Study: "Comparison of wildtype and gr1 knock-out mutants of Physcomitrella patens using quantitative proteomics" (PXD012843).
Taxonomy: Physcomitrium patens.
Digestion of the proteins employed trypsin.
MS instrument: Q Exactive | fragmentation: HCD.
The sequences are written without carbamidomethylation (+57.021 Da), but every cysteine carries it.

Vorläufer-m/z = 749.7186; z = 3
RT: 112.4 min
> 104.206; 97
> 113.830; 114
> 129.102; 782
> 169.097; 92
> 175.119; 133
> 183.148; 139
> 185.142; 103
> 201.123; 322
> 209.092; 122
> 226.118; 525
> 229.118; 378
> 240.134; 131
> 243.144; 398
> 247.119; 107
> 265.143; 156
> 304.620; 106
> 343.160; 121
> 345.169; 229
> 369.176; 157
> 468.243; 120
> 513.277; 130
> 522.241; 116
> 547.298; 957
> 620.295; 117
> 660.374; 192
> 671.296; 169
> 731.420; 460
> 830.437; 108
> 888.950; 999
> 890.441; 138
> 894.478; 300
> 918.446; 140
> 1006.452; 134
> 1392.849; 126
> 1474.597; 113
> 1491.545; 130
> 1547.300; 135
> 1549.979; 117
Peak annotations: {"175.12": "y1+", "547.30": "y5+", "660.37": "y6+", "731.42": "y7+", "894.48": "y8+", "888.95": "y17++", "229.12": "b2+", "343.16": "b3+", "890.44": "b17-H2O++", "201.12": "a2+", "169.10": "PA internal", "240.13": "PAA internal", "243.14": "NK internal", "369.18": "PAAE internal", "468.24": "PAAEV internal"}
What it could be:
1) VENKPAAEVGDDKYAIPFAGR: good, 90%
Mods: none
Calculated mass: 2246.1331 Da
Error: +0.4 ppm
Matched intensity: 55%
Protein match: GST N-terminal domain-containing protein (LOC112280458, A0A2K1KUA5)
Location: 112-132